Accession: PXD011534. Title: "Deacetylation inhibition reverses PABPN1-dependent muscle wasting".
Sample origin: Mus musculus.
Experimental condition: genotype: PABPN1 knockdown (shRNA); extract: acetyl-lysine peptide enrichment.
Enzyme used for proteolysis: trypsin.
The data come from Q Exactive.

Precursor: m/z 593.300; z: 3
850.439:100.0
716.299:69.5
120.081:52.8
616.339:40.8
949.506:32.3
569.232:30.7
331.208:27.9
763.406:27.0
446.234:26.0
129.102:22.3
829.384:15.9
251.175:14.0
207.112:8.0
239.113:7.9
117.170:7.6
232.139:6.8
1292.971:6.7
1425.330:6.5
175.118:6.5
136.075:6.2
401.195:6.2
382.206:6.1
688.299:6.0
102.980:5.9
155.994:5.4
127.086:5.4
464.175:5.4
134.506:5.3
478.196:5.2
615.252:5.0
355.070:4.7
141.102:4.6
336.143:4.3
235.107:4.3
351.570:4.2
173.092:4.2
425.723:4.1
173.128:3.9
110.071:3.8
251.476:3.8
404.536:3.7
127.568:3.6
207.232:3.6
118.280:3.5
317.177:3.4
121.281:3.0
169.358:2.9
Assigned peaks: 850.439 is y7, 716.299 is b6, 120.081 is imm(F), 616.339 is y5, 949.506 is y8, 569.232 is b5, 331.208 is y3, 763.406 is y6, 446.234 is y4, 829.384 is b7, 207.112 is int. SF-CO, 239.113 is b2, 232.139 is y2, 175.118 is y1, 382.206 is y6 2+, 688.299 is a6, 235.107 is int. SF, 425.723 is y7 2+, 110.071 is imm(H)
Possible peptides:
  THSDQFLVSFK[Acetyl]DVGR - 0.99
Mods: acetylation on K11; Calculated mass: 1776.8795 Da; Cleavages seen: 11 of 14; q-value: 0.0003; Protein: ATP synthase F(1) complex subunit gamma, mitochondrial (Atp5f1c, Q91VR2); Measured neutral mass: 1776.878 Da; Residues whose order the peaks leave open: T1-H2, S3-Q5